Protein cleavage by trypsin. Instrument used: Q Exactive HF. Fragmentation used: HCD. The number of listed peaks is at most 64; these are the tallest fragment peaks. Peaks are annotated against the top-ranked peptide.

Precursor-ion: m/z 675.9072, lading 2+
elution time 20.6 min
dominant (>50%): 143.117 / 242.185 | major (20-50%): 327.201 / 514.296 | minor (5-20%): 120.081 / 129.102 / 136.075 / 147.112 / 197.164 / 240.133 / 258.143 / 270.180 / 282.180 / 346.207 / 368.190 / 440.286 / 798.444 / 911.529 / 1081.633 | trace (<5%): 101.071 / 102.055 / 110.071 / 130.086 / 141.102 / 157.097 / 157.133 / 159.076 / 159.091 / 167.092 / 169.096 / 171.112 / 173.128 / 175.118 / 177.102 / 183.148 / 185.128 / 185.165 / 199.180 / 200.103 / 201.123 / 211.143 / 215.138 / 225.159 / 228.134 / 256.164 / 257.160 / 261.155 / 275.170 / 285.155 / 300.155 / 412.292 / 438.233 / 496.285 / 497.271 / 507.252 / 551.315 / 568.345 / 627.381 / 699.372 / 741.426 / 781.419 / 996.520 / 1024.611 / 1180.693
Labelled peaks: 143.117 (a1); 242.185 (a2); 327.201 (b3); 514.296 (y5); 798.444 (y8); 270.180 (b2); 1081.633 (y11); 129.102 (y1-H2O); 911.529 (y9); 440.286 (b4); 368.190 (internal PAAQ); 258.143 (y2-NH3); 147.112 (y1); 282.180 (internal LPA); 240.133 (internal PAA); 346.207 (y3); 257.160 (y2-H2O); 627.381 (y6); 275.170 (y2); 130.086 (y1-NH3); 169.096 (internal PA); 101.071 (imm(Q)); 285.155 (internal LGN); 171.112 (b1); 412.292 (a4); 157.097 (internal VG); 141.102 (internal PA-CO); 1180.693 (y12); 497.271 (y5-NH3); 211.143 (internal LP); 741.426 (y7); 183.148 (internal LP-CO); 1024.611 (y10); 228.134 (internal NL); 200.103 (internal AQ); 781.419 (y8-NH3)
Plausible peptides:
1) [Carbamidomethyl]-LVGLLGNLPAAQK, 90%
Formula: C61H107N17O17; Precursor mass error: -2.4 ppm; Share of listed intensity explained: 83%; Neutral mass: 1349.800 Da; Order not shown by the fragments: P9-A10